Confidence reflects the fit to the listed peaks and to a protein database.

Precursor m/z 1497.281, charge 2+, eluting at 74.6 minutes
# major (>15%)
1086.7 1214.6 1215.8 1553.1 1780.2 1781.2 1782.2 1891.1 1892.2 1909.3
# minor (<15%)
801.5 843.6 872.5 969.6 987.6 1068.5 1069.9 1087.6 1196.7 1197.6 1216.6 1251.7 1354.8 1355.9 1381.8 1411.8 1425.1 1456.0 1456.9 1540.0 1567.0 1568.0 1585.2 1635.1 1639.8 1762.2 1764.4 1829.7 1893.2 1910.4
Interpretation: AHVTLGC(+47.98)AADVQPVQTGLDLLDILQQVK
P(correct): 0.35
Observed mass: 2992.547 Da
Annotated peaks: 1780.2 y16 | 1214.6 b12 | 1215.8 b12 iso1 | 1086.7 b11 | 1891.1 y17-17 | 1567.0 y14-17 | 801.5 b8 | 1068.5 b11-18 | 1087.6 b11 iso1 | 1069.9 y9 | 843.6 y7 | 1762.2 y16-18 | 1196.7 b12-18 | 987.6 b10 | 1456.0 y13 | 969.6 b10-18 | 1354.8 y12 | 1639.8 b16 | 872.5 b9 | 1568.0 y14-17 iso1

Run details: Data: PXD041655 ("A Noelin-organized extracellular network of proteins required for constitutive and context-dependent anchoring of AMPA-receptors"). The study's record names Mus musculus and Rattus norvegicus. Conditions of this sample: method: Orbitrap Elite, nanoLC-MS/MS, CID top-10, positive; genotype: wild type; treatment: affinity purification with anti-GluA1-4 antibody mix. Peptides were generated by digestion with trypsin. The data were collected using CID fragmentation. Fragment tolerance: 0.5 m/z.